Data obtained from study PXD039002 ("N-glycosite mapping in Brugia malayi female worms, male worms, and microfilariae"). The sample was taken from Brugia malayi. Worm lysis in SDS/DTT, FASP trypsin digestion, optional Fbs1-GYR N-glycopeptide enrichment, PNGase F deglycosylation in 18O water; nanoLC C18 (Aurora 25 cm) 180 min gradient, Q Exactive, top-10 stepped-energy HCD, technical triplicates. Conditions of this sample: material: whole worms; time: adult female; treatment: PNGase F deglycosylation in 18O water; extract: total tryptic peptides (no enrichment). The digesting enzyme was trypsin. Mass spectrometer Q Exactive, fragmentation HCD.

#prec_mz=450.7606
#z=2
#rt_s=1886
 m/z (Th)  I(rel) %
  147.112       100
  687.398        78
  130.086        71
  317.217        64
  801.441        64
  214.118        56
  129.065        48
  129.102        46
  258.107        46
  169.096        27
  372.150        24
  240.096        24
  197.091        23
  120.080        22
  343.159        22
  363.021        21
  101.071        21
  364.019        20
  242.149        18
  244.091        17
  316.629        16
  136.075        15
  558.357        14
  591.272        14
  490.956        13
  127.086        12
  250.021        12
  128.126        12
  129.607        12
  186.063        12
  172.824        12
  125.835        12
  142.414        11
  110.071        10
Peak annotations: {"147.112": "y1", "317.217": "y3", "558.357": "y5", "687.398": "y6", "801.441": "y7", "214.118": "b2", "343.159": "b3", "129.102": "y1-H2O", "130.086": "y1-NH3", "197.091": "b2-NH3", "240.096": "int(EQ-H2O)", "242.149": "int(QI)", "244.091": "int(NE)", "258.107": "int(EQ)", "372.150": "int(NEQ)", "101.071": "immonium Q"}
Best hit: VNEQIAVK
Probability correct: 99%
Chemical formula: C39H69N11O13
Calculated monoisotopic mass: 899.5076 Da
Share of listed intensity explained: 70%
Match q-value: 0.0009
Protein match: Bm2376 (Bm2376, A0A0H5S420)
Organism: Brugia malayi